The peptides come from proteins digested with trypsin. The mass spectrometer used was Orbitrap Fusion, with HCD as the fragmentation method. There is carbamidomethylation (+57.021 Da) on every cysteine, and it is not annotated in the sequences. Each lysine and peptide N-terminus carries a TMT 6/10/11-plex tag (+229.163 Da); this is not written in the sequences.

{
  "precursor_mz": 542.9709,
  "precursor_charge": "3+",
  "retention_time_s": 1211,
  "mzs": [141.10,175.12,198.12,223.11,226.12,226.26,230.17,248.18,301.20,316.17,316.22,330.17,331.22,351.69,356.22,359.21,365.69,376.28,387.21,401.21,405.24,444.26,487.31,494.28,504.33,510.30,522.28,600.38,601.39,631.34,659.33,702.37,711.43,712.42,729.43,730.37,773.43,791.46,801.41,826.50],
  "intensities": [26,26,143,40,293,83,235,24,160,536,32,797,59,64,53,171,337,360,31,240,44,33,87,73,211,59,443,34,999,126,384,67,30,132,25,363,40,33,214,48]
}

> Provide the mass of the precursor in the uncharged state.
Neutral mass: 1625.891 Da; formula: (m/z − 1.00728) × 3.

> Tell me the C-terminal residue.
K = lysine.

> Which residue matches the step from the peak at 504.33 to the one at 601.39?
Taking the difference yields 97.06, in agreement with proline (P), residue mass 97.05.

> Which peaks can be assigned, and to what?
376.28,y1
504.33,y2
601.39,y3
301.20,y3(2+)
826.50,y5
359.21,b1
522.28,b2
659.33,b3
330.17,b3(2+)
730.37,b4
365.69,b4(2+)
801.41,b5
401.21,b5(2+)
487.31,y2-NH3
711.43,y4-H2O
712.42,y4-NH3
405.24,y5-NH3(2+)
331.22,a1
494.28,a2
631.34,a3
702.37,a4
198.12,internal-PQ-CO
226.12,internal-PQ
230.17,whole tag

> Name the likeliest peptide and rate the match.
EYHAAPQPQK (prob. 99%)

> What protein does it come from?
Unconventional myosin-XIX (MYO19, Q96H55), residues 92 to 101.

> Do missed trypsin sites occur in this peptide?
No missed sites.

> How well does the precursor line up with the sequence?
Theoretical m/z 542.9717; mass error -1.4 ppm.

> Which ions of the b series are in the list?
b1, b2, b3, b4 and b5.